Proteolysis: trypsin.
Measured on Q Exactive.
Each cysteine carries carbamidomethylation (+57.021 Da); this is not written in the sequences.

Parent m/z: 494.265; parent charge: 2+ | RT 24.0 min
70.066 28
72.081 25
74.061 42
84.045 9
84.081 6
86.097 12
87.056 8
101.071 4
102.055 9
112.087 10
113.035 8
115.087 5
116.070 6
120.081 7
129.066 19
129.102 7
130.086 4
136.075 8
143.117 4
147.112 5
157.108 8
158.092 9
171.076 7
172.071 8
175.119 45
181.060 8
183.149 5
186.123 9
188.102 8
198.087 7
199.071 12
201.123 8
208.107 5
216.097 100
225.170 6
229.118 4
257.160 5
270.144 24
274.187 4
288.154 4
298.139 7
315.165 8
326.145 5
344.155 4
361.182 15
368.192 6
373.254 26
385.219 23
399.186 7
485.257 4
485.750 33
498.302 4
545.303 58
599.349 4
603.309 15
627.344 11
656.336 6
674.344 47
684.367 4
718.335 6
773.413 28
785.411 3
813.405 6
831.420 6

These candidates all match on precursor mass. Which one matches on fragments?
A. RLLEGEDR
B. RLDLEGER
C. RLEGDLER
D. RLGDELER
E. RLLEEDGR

Candidate B, RLDLEGER. b and y ions matched: 4 for A, 10 for B, 5 for C, 5 for D and 4 for E.

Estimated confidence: 0.99
Peak annotations: {"84.05": "imm(E-H2O)", "86.10": "imm(L/I)", "102.06": "imm(E)", "112.09": "imm(R-NH3)", "157.11": "y1-H2O", "158.09": "y1-NH3", "175.12": "y1", "344.16": "y3-NH3", "361.18": "y3", "368.19": "b3-NH3", "385.22": "b3", "485.26": "precursor-H2O 2+", "485.75": "precursor-NH3 2+", "498.30": "b4", "599.35": "a5", "603.31": "y5", "627.34": "b5", "684.37": "b6", "718.34": "y6", "785.41": "a7", "813.41": "b7", "831.42": "y7"}
Likely interfering peptide: TNVEGDVVR [z=2] - b2 216.10, y2 274.19, b3 315.17, y3 373.25, y5 545.30, y6 674.34, y7 773.41